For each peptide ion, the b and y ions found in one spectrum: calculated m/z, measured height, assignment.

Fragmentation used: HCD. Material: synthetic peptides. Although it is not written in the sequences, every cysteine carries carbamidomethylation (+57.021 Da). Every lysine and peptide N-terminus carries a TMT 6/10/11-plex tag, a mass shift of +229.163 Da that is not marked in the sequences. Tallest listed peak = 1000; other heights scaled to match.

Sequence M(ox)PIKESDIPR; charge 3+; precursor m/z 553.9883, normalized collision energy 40
175.119;430 (y1)|272.172;280 (y2)|377.206;90 (b1)|385.256;1000 (y3)|472.804;10 (b4^2+)|500.283;40 (y4)|537.311;60 (y7^2+)|587.315;130 (y5)
593.853;30 (y8^2+)|638.355;130 (b7^2+)|642.380;540 (y9^2+)|694.897;10 (b8^2+)|716.357;60 (y6)|1073.615;30 (y7)

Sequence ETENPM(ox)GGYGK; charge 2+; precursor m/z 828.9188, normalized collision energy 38
359.213;510 (b1)|376.276;170 (y1)|433.297;380 (y2)|460.260;320 (b2)|477.749;60 (y7^2+)|589.303;650 (b3)|596.361;170 (y3)|653.382;180 (y4)
703.346;1000 (b4)|710.403;490 (y5)|800.399;130 (b5)|857.439;30 (y6)|954.492;170 (y7)|1061.477;40 (b8)|1068.535;50 (y8)|1298.625;30 (y10)

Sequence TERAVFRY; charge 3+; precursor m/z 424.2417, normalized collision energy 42
182.081;180 (y1)|308.684;910 (b3^2+)|331.218;960 (b1)|338.182;170 (y2)|344.203;400 (b4^2+)|393.737;340 (b5^2+)|460.260;1000 (b2)|467.271;280 (b6^2+)
485.251;780 (y3)|584.319;620 (y4)|655.356;690 (y5)